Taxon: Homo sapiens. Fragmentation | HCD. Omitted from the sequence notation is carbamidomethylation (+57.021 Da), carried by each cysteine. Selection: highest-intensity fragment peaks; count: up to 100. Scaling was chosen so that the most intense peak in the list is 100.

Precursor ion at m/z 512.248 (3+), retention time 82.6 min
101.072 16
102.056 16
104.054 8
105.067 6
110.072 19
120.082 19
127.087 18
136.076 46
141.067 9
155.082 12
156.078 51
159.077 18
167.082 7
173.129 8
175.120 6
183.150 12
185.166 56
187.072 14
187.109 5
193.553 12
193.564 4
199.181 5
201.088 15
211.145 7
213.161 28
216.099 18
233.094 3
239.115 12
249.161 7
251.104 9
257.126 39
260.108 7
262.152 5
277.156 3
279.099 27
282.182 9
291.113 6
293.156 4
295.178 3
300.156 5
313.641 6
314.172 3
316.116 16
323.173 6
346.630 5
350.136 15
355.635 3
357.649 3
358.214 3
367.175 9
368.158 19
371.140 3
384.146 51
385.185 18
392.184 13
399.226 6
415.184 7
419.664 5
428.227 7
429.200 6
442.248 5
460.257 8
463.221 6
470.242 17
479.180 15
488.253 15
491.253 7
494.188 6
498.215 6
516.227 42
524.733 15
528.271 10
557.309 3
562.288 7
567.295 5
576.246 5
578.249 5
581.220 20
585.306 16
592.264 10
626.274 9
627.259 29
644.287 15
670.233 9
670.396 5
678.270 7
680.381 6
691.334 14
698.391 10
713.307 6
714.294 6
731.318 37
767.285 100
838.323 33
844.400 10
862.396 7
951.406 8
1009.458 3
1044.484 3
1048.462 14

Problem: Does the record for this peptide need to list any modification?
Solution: No, there is none to report.

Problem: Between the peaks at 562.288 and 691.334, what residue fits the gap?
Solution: The interval measures 129.046 and matches glutamate (E), residue mass 129.043.

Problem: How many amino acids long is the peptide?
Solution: Peptide length = 13 residues.

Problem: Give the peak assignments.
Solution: 156.078 -> y1; 257.126 -> y2; 385.185 -> y3; 516.227 -> y4; 644.287 -> y5; 731.318 -> y6; 844.400 -> y7; 1044.484 -> y9; 213.161 -> b2; 491.253 -> b4; 562.288 -> b5; 691.334 -> b6; 239.115 -> y2-H2O; 367.175 -> y3-H2O; 368.158 -> y3-NH3; 498.215 -> y4-H2O; 626.274 -> y5-H2O; 627.259 -> y5-NH3; 313.641 -> y5-H2O 2+; 713.307 -> y6-H2O; 714.294 -> y6-NH3; 357.649 -> y6-NH3 2+; 358.214 -> b3-H2O; 185.166 -> a2; 314.172 -> int AEL; 316.116 -> int DAE; 350.136 -> int YDA; 392.184 -> int LYD; 429.200 -> int DAEL; 463.221 -> int LYDA; 479.180 -> int YDAE; 101.072 -> Q immonium; 102.056 -> E immonium; 104.054 -> M immonium; 110.072 -> H immonium; 136.076 -> Y immonium

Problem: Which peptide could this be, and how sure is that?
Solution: VLYDAELSQMQTH (confidence 0.99)

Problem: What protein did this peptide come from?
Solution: Keratin, type II cytoskeletal 4 (KRT4, P19013), residues 274 to 286.

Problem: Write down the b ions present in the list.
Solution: b2, b4, b5 and b6.

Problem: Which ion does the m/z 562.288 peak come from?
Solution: m/z 562.288 = b5; the first 5 residues (VLYDA), charge 1+.

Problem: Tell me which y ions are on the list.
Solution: y1, y2, y3, y4, y5, y6, y7 and y9.